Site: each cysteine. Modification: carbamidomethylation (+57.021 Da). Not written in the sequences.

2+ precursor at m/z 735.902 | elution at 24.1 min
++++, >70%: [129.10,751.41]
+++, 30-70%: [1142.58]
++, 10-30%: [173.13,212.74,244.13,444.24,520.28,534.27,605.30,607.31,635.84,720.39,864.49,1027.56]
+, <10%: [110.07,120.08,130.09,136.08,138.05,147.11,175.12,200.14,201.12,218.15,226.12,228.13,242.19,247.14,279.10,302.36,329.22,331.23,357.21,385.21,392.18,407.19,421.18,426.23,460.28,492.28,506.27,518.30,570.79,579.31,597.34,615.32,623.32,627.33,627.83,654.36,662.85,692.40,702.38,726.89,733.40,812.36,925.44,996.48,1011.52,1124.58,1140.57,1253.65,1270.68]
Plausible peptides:
  SLKDYLPGHELAK | 99%
Molecular formula: C67H107N17O20; Cleavages seen: 11 of 12; Measured neutral mass: 1469.789 Da; Order taken from the database: S1-L2
Annotation: y(1) +K at 147.11; y(2) +A at 218.15; y(3) +L at 331.23; y(4) +E at 460.28; y(5) +H at 597.34; y(6) +G at 654.36; y(7) +P at 751.41; y(8) +L at 864.49; y(9) +Y at 1027.56; y(10) +D at 1142.58; y(11) +K at 1270.68; y(11)²⁺ at 635.84; b(2) +SL at 201.12; b(3) +K at 329.22; b(4) +D at 444.24; b(5) +Y at 607.31; b(6) +L at 720.39; b(9) +PGH at 1011.52; b(9)²⁺ at 506.27; b(10) +E at 1140.57; b(10)²⁺ at 570.79; b(11) +L at 1253.65; b(11)²⁺ at 627.33; b(12)²⁺ +A at 662.85; y(1)-H2O at 129.10; y(1)-NH3 at 130.09; y(2)-H2O at 200.14; y(7)-H2O at 733.40; y(10)-H2O at 1124.58; b(4)-H2O at 426.23; b(6)-H2O at 702.38; a(2) at 173.13; a(5) at 579.31; a(6) at 692.40; precursor-H2O²⁺ at 726.89; internal-LK at 242.19; internal-KD at 244.13; internal-DY at 279.10; internal-LKD at 357.21; internal-DYL at 392.18; internal-KDY at 407.19; internal-PGHE at 421.18; internal-LKDY at 520.28; internal-PGHEL at 534.27; internal-PGHELA at 605.30; imm(H) at 110.07; imm(Y) at 136.08; b(11)²⁺+i at 627.83

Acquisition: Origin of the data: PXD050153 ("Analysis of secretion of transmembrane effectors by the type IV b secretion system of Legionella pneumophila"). The sample derives from Legionella pneumophila. Proteins were cut into peptides with trypsin. Fragmentation was carried out by HCD, with Q Exactive as the instrument.